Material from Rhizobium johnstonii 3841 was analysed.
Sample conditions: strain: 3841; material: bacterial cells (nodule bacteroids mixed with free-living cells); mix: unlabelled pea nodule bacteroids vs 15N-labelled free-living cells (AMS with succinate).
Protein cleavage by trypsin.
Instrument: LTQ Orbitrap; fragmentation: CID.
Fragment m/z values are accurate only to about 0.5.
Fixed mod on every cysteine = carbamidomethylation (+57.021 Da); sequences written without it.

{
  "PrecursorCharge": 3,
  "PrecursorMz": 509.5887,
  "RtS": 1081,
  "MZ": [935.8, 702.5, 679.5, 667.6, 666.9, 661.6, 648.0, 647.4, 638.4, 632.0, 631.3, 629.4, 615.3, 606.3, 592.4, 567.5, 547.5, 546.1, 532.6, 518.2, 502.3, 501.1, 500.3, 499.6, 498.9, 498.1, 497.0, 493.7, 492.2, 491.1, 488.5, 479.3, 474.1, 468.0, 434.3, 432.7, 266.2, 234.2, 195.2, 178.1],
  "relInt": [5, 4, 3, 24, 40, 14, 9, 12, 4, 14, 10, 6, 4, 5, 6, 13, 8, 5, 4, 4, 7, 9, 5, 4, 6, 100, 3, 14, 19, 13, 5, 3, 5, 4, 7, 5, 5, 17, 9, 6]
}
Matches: {"GHAGAVVSGGKGDAESK": "very high"}
Modifications: none | Theoretical neutral mass: 1525.7485 Da | Precursor error: -2.8 ppm | Bond coverage: 9 of 16 | From protein: Succinate--CoA ligase [ADP-forming] subunit alpha (sucD, Q1MAW3) | Protein positions: 256-272 | Cleavage: one end was not made by the enzyme
Peak assignments: 195.2 b2 | 234.2 y2 | 266.2 b3 | 434.3 y4 | 491.1 y16(3+) | 547.5 b13(2+) | 567.5 y12(2+) | 592.4 b7 | 606.3 y6 | 631.3 y14(2+) | 638.4 b15-18(2+) | 647.4 b15(2+) | 666.9 y15(2+) | 679.5 b8